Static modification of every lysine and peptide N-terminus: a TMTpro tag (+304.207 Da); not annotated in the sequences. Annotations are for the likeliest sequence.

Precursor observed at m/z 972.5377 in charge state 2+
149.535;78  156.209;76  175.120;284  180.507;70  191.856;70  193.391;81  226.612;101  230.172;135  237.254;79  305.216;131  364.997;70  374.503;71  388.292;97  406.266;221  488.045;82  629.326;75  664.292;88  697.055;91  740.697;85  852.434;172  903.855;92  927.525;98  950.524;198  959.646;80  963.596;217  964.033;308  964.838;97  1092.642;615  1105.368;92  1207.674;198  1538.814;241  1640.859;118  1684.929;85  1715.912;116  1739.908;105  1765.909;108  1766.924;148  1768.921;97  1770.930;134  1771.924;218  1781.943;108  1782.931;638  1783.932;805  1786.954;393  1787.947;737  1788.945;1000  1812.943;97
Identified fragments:
y(1) 175.120
y(5) 963.596
y(6) 1092.642
y(7) 1207.674
y(10) 1538.814
b(1) 406.266
b(5) 852.434
precursor-NH3^2+ 964.033
tag ion 305.216
ID: TTTEDENEKLR
ID confidence: 0.99
Close rivals: n/a
Modified residues: only the fixed ones
Elemental formula: C69[13C]14H140N18[15N]4O30
Calculated monoisotopic mass: 1943.0457 Da
Intensity explained: 26%
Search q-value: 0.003
Protein: Microtubule cross-linking factor 3 (Mtcl3, Q6NZL0)
Position in protein: 461-471
Protein's organism: Mus musculus
Residues the ladder does not order: T2-E4, N7-L10

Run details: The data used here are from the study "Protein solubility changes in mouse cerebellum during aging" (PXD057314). Source species: Mus musculus. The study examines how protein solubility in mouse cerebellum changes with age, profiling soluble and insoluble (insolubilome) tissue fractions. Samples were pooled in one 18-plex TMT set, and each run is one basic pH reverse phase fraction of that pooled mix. Conditions of this sample: run type: fraction series; material: cerebellum; fraction: 42. Digested with trypsin. Fragment spectra were generated by HCD and measured on Orbitrap Exploris 480.